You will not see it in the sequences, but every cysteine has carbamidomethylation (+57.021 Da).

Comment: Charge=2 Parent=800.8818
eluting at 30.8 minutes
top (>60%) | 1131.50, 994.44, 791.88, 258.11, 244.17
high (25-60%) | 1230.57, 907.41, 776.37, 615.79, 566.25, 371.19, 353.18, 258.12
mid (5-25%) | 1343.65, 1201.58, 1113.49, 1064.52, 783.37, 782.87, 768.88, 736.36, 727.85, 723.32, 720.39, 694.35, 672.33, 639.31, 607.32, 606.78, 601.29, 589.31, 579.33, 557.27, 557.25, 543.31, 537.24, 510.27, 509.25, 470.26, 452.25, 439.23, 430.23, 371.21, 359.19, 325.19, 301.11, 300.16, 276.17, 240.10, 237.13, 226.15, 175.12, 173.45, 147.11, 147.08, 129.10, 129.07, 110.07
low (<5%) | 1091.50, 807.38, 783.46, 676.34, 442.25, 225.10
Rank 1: EQIVHSMHEAYTR, 0.99
Mods: none
Calculated monoisotopic mass: 1599.7464 Da
Precursor mass error: +1.7 ppm
Explained intensity: 70%
Cleavages seen: 12 of 12
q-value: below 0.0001
Taxon: Sulfurospirillum multivorans
Assignments: imm H at 110.07 | y1 at 175.12 | internal-HS at 225.10 | internal-VH at 237.13 | b2-H2O at 240.10 | b2 at 258.11 | y2 at 276.17 | b3-H2O at 353.18 | b3 at 371.19 | y3 at 439.23 | b4-H2O at 452.25 | b4 at 470.26 | y4 at 510.27 | b9-H2O^2 at 537.24 | y9-H2O^2 at 557.25 | y9^2 at 566.25 | a5 at 579.33 | b5-H2O at 589.31 | y10-H2O^2 at 606.78 | b5 at 607.32 | y10^2 at 615.79 | y5 at 639.31 | y11^2 at 672.33 | b6-H2O at 676.34 | b6 at 694.35 | y12-NH3^2 at 727.85 | y12^2 at 736.36 | y6 at 776.37 | p-H2O^2 at 791.88 | b7-H2O at 807.38 | y7 at 907.41 | y8 at 994.44 | b9 at 1091.50 | y9-H2O at 1113.49 | y9 at 1131.50 | y10 at 1230.57 | y11 at 1343.65

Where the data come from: The study's record names Sulfurospirillum multivorans and Sulfurospirillum cavolei NBRC 109482. Conditions of this sample: material: cells; extract: crude extract, short SDS gel cleanup. The protease here was trypsin. MS/MS on Orbitrap Fusion, fragmentation by HCD.